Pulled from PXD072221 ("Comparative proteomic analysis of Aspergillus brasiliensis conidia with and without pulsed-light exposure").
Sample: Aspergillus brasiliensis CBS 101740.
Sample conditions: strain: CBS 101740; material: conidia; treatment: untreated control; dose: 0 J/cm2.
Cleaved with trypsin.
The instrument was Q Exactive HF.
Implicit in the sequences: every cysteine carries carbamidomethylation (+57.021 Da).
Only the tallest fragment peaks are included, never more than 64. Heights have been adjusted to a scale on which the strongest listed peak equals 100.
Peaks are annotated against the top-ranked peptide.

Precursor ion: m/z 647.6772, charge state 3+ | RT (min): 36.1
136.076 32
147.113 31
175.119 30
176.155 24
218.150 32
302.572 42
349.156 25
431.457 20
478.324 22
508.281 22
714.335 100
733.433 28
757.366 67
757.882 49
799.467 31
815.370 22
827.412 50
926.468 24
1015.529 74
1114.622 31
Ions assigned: y1 147.113; y2 218.150; b6-NH3^2 349.156; y9^2 508.281; b6 714.335; b13^2 757.366; y7 799.467; b7 827.412; b8 926.468; y9 1015.529; y10 1114.622
Candidate peptides:
1) RAGWNELVSEKENPIAK (fairly high, 90%)
Modifications: none | Calculated mass: 1940.0116 Da | Precursor error: -0.9 ppm | Share of listed intensity explained: 65% | Cleavages seen: 7 of 16 | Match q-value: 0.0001 | From protein: Plasma membrane ATPase (ASPBRDRAFT_131155, A0A1L9UCL1) | Protein's organism: Aspergillus brasiliensis | Observed mass: 1940.010 Da